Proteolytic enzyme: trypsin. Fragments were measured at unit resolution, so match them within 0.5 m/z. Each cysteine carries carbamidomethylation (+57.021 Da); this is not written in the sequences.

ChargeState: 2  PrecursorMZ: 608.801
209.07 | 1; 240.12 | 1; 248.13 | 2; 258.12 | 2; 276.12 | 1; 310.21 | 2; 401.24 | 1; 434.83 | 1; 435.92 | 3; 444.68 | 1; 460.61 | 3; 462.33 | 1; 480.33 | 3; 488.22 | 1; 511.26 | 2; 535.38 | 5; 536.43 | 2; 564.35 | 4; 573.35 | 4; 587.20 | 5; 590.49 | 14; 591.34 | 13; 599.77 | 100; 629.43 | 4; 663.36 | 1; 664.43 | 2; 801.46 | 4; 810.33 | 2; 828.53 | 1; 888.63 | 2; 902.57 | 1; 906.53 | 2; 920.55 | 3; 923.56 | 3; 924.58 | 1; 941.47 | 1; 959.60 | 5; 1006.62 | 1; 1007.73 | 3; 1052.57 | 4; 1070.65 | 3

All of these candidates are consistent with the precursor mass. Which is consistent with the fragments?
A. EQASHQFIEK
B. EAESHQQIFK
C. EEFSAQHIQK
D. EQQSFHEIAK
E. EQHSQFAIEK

Option A, EQASHQFIEK. Matched b and y ions stand at 14 for A, 7 for B, 3 for C, 6 for D and 9 for E.

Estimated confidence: 99%
Peak labels: 435.92: y7-H2O++ | 480.33: y8++ | 599.77: precursor-H2O++ | 801.46: y6+ | 888.63: y7+ | 923.56: b8-H2O+ | 959.60: y8+ | 1052.57: b9-H2O+